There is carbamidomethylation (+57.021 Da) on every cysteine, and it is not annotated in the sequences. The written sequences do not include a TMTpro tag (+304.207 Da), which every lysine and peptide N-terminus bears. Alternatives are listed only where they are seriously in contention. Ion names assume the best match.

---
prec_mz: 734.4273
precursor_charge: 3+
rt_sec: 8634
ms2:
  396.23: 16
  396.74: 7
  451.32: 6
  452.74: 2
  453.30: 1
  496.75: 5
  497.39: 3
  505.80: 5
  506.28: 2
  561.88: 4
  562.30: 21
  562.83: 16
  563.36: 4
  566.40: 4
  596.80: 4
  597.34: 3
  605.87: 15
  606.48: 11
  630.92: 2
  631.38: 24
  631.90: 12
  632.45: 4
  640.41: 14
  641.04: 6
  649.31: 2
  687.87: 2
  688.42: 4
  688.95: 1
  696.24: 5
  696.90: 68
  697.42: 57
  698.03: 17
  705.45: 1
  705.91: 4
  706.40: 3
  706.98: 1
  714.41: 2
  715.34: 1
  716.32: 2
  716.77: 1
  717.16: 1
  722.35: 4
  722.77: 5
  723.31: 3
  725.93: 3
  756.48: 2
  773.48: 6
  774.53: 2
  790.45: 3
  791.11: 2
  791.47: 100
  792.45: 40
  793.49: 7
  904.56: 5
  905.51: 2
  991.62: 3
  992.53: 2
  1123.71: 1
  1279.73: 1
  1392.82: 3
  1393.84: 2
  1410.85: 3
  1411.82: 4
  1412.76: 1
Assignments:
* 451.32 = y1
* 566.40 = y2
* 791.47 = y4
* 396.23 = y4^2
* 904.56 = y5
* 991.62 = y6
* 505.80 = b7^2
* 1123.71 = b8
* 562.30 = b8^2
* 605.87 = b9^2
* 1410.85 = b11
* 705.91 = b11^2
* 773.48 = y4-18
* 640.41 = b10-18^2
* 1392.82 = b11-18
* 696.90 = y10^2 or b11-18^2
* 792.45 = y4 13C
* 905.51 = y5 13C
* 992.53 = y6 13C
* 1393.84 = b11-18 13C
Proposed peptides:
#1 SALFSSLLSSLPQDK (prob. 99%)
Mods: only the fixed ones | Precursor error: +0.0 ppm | Matched intensity: 56% | From protein: Beta/gamma crystallin domain-containing protein 1 (CRYBG1, Q9Y4K1) | Location: 1240-1254 | Organism: Homo sapiens | Observed mass: 2200.260 Da | Order not shown by the fragments: S1-L7, P12-Q13

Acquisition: Sample source (organism): Homo sapiens. Conditions of this sample: strain: Ramos; material: cells; extract: streptavidin enrichment of probe-labelled proteins (protein-directed ABPP); method: TMT multiplex, MS3, Orbitrap; multiplexed conditions: DMSO or competitors FWG-1A, FWG-1B, FWG-2A, FWG-2B (50 µM, 3 h) followed by alkyne probes FWG-3A, FWG-3B, FWG-4A, FWG-4B (10 µM, 1 h); fraction: 01. Enzyme used for proteolysis: trypsin. These are CID spectra. The fragment scans are low resolution (about ±0.5 m/z).